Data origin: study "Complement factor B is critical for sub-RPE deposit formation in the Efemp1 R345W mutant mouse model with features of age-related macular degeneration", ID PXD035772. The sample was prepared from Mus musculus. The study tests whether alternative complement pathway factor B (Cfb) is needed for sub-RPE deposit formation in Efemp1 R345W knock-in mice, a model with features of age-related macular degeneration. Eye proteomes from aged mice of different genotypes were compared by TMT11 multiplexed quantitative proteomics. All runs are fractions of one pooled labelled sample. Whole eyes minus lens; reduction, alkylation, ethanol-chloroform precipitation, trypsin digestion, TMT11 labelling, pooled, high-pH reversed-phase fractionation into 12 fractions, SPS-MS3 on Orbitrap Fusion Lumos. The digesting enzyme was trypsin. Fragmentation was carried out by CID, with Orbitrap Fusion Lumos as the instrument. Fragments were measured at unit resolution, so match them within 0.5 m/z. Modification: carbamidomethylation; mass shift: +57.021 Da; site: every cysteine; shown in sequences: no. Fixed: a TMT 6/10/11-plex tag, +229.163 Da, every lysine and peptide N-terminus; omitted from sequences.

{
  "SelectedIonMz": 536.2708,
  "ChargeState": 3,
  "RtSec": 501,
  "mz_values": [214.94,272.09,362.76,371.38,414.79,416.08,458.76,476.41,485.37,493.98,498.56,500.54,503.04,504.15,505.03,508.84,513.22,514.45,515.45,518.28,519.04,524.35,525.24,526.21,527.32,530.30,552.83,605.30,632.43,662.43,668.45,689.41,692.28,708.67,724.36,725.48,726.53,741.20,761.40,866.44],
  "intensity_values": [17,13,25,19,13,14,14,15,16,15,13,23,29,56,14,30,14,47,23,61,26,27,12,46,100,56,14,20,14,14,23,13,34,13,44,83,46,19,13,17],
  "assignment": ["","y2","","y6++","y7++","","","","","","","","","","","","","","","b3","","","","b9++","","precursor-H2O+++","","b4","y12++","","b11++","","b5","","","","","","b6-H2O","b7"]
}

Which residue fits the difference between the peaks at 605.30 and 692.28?
The gap is 86.98, which matches serine (S), residue mass 87.03.

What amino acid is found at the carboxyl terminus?
Residue: arginine (R).

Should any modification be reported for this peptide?
Nope.

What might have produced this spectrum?
NSSSSSSPSERPR
Certainty: 99%
Alternative assignments: n/a

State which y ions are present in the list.
y2, y6, y7 and y12.